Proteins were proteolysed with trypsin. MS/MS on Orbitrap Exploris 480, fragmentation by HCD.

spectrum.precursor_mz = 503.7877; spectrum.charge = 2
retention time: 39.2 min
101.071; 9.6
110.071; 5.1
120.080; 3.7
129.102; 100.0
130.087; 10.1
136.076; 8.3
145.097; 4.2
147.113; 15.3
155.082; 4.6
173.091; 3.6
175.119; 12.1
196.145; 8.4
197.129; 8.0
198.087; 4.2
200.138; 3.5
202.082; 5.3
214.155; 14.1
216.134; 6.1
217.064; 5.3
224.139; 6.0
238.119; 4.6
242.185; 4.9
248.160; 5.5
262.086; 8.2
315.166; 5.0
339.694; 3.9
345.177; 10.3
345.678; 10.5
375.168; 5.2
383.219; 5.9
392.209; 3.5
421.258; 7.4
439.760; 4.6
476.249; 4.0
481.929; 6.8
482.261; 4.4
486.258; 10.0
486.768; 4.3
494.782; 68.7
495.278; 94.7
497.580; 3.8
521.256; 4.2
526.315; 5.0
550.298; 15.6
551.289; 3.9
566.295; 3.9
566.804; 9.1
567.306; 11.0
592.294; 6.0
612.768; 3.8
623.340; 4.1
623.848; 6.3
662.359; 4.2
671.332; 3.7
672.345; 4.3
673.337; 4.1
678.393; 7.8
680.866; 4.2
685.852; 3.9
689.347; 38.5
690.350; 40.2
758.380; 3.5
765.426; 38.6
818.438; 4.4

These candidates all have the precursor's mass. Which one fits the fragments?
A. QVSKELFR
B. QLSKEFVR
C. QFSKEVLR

Option B. Totals of matched b and y ions: 3 for A, 7 for B and 2 for C.

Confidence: near certain
Peak identities: 101.071 a1+, 120.080 F immonium, 175.119 y1+, 214.155 a2+, 224.139 b2-H2O+, 345.177 internal SKE, 383.219 y6++, 421.258 y3+, 439.760 y7++, 494.782 precursor-H2O++, 495.278 precursor-NH3++, 550.298 y4+, 678.393 y5+, 765.426 y6+
Probable co-eluting peptide: M[+15.9949]NLSNLKPAEGSTK [z=3] - 147.113 y1+, 248.160 y2+, 262.086 b2+, 375.168 b3+, 521.256 y5+, 592.294 y6+, 689.347 y7+